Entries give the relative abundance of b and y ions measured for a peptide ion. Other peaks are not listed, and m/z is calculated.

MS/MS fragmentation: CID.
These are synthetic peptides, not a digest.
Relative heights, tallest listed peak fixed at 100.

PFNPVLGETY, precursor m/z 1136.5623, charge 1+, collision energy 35
(359.171,19) [b3] (456.224,8) [b4] (469.193,7) [y4] (555.293,33) [b5] (582.277,12) [y5] (668.377,60) [b6]
(681.345,2) [y6] (725.398,19) [b7] (778.398,100) [y7] (854.441,81) [b8] (892.441,21) [y8] (955.488,77) [b9]

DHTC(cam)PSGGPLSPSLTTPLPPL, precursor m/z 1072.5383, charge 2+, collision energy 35
(326.207,39) [y3] (439.292,2) [y4] (511.722,2) [b10++] (514.171,3) [b4] (536.344,17) [y5] (555.238,2) [b11++]
(637.392,8) [y6] (698.256,3) [b6] (703.822,2) [b14++] (738.440,5) [y7] (754.346,1) [b15++] (755.278,4) [b7]
(804.870,2) [b16++] (812.299,7) [b8] (851.524,4) [y8] (853.396,3) [b17++] (909.352,8) [b9] (938.556,4) [y9]
(958.465,28) [b19++] (1006.991,49) [b20++] (1015.025,24) [y20++] (1022.436,24) [b10] (1035.609,79) [y10] (1109.468,60) [b11]
(1122.641,16) [y11] (1206.521,2) [b12] (1235.725,1) [y12] (1293.553,5) [b13] (1332.777,7) [y13] (1389.799,4) [y14]
(1406.637,12) [b14] (1446.820,3) [y15] (1507.685,12) [b15] (1608.732,31) [b16] (1630.905,5) [y17] (1818.869,100) [b18]

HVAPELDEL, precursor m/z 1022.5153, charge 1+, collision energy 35
(308.172,2) [b3] (489.255,2) [y4] (534.267,6) [b5] (618.298,2) [y5] (647.351,14) [b6] (715.351,100) [y6]
(762.378,30) [b7] (786.388,90) [y7] (885.456,2) [y8] (891.421,41) [b8]